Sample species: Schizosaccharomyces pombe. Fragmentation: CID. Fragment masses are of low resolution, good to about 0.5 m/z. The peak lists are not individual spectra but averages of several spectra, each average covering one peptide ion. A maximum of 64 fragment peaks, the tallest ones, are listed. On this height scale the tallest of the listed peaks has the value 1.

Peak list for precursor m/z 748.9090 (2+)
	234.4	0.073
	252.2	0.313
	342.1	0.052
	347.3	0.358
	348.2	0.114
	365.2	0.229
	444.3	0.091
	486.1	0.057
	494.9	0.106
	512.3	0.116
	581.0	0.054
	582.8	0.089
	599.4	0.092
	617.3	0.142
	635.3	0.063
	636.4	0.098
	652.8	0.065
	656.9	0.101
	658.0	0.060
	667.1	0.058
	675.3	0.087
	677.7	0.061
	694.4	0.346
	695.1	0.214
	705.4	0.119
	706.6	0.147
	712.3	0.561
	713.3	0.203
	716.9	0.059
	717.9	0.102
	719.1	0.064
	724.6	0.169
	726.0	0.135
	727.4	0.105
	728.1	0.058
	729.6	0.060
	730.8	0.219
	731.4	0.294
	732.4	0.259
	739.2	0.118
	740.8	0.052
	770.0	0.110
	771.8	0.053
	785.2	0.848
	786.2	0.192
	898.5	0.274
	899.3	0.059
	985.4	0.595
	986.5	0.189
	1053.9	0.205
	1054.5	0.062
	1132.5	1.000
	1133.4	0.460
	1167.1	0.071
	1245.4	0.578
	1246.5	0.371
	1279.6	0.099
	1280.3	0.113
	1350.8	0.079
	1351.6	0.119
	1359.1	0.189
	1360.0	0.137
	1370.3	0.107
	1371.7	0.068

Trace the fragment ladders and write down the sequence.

Precursor neutral mass is 1495.803 Da (m/z 748.9090, charge state 2+).

y-ion series, C-terminus onward, starting at 19.018 (water plus a proton):
y 444.3: +425.3 = an unassigned stretch
y 785.2: +340.9 = an unassigned stretch
y 898.5: +113.3 = L/I
y 985.4: +86.9 = S
y 1132.5: +147.1 = F
y 1245.4: +112.9 = L/I
Subtracting the last y ion from MH+: 251.4 = a gap (could be H + N, in either order)

The b ladder begins at 1.007 (a proton) and is read from the N-terminus:
b2 252.2: +251.2 = a gap (could be H + N, in either order)
b3 365.2: +113.0 = L/I
b4 512.3: +147.1 = F
b5 599.4: +87.1 = S
b6 712.3: +112.9 = L/I
b 1279.6: +567.3 = an unassigned stretch
b 1350.8: +71.2 = A
From the last b ion up to MH+ less water: 128.0 = K/Q

Between the cleavages of b 1279.6 and y 444.3, by the precursor mass: 226.1 = a gap (could be E + P, or L/I + L/I, in either order)

These steps get as far as (251.2 Da)LFSL(340.9 Da)(226.1 Da)A(K/Q), leaving the gaps open. Leu and Ile weigh the same, so both are written L.

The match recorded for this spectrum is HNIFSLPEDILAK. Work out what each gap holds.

Gap 251.2 -> HN (251.102)
Gap 340.9 -> PED (341.122)
Gap 226.1 -> IL (226.168)
The peptide's calculated mass is 1495.803 Da.

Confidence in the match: confident, 99%
Labelled peaks:
| m/z | ion |
|---|---|
| 1132.5 | y10 |
| 785.2 | y7 |
| 985.4 | y9 |
| 1245.4 | y11 |
| 712.3 | b6 |
| 1133.4 | y10 iso1 |
| 1246.5 | y11 iso1 |
| 347.3 | b3-H2O |
| 694.4 | b6-H2O |
| 252.2 | b2 |
| 898.5 | y8 |
| 365.2 | b3 |
| 713.3 | b6 iso1 |
| 786.2 | y7 iso1 |
| 986.5 | y9 iso1 |
| 512.3 | b4 |
| 1279.6 | b11 |
| 599.4 | b5 |
| 444.3 | y4 |
| 1350.8 | b12 |